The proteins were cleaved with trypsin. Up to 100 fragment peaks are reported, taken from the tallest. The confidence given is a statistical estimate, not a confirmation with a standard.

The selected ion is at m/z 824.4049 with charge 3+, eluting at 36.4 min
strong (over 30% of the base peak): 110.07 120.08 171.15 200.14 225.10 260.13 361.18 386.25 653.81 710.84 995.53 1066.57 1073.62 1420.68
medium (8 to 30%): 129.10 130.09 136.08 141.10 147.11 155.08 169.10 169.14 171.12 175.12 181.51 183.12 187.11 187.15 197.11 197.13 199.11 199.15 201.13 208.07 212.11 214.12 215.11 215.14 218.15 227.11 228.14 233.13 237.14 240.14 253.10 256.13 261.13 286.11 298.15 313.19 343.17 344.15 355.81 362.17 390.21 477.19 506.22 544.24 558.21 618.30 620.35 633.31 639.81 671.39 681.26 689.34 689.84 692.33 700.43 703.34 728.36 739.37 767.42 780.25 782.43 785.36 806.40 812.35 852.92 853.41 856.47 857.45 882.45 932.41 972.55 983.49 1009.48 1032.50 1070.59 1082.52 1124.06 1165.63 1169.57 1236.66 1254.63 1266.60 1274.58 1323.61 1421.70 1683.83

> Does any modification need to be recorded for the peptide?
None.

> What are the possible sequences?
SHHDSKPYGPEAVALDFSFPAAK
Reliability: 99%

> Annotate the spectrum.
mz,ion
147.11,y1
218.15,y2
386.25,y4
620.35,y6
767.42,y7
882.45,y8
995.53,y9
1066.57,y10
1165.63,y11
1236.66,y12
1124.06,y21 2+
225.10,b2
362.17,b3
477.19,b4
692.33,b6
1009.48,b9
618.30,b11 2+
653.81,b12 2+
703.34,b13 2+
852.92,b16 2+
129.10,y1-H2O
130.09,y1-NH3
200.14,y2-H2O
201.13,y2-NH3
344.15,b3-H2O
197.11,a2
240.14,int PAA
298.15,int PEA
313.19,int SKP
544.24,int PYGPE
110.07,imm H
120.08,imm F
136.08,imm Y

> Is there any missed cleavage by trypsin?
The peptide contains none.

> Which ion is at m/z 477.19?
m/z 477.19, ion b4, the first 4 residues (SHHD), charge 1+.

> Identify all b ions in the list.
b2, b3, b4, b6, b9, b11, b12, b13 and b16.